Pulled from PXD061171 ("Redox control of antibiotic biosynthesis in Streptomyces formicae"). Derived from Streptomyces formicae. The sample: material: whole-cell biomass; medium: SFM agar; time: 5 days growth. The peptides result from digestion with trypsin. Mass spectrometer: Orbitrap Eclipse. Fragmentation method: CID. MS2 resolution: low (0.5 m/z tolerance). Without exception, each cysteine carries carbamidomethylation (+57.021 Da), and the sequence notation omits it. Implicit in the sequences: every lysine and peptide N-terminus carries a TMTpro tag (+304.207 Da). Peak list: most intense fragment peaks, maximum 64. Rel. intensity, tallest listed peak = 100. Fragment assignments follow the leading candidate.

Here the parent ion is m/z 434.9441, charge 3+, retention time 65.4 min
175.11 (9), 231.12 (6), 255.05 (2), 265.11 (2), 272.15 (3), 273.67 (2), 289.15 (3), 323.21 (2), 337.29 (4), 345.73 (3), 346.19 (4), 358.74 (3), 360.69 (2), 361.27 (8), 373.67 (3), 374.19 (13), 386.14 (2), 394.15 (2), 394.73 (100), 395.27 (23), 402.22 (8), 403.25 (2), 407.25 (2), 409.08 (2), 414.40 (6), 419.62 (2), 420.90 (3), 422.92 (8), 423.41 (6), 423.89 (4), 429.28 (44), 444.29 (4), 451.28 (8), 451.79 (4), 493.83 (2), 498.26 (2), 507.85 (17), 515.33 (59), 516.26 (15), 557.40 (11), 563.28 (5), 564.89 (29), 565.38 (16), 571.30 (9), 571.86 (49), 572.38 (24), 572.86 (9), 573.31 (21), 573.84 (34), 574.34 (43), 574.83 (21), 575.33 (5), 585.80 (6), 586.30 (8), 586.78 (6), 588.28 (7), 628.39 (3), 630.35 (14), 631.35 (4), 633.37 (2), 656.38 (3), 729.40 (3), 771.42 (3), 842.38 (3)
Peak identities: y(1) +R at 175.11 | y(2) +N at 289.15 | y(3) +L at 402.22 | y(4) +I at 515.33 | y(5) +D at 630.35 | y(6) +V at 729.40 | b(1)^2 +R at 231.12 | b(2) +I at 574.34 | b(4)^2 +VD at 394.73 | b(5)^2 +I at 451.28 | b(6)^2 +L at 507.85 | b(7)^2 +N at 564.89 | y(2)-NH3 at 272.15 | b(2)-NH3 at 557.40 | b(4)-NH3 at 771.42 | precursor-H2O^3 at 429.28 | y(3) 13C at 403.25 | y(4) 13C at 516.26 | y(5) 13C at 631.35
Top hit: RIVDILNR
Match probability: 0.99
Modified residues: only the fixed ones
Elemental formula: C51[13C]7H104N16[15N]2O15
Calculated mass: 1301.8104 Da
Source protein: Arginine repressor (argR, A0ABY3WU51)
Stretches of unproven order: none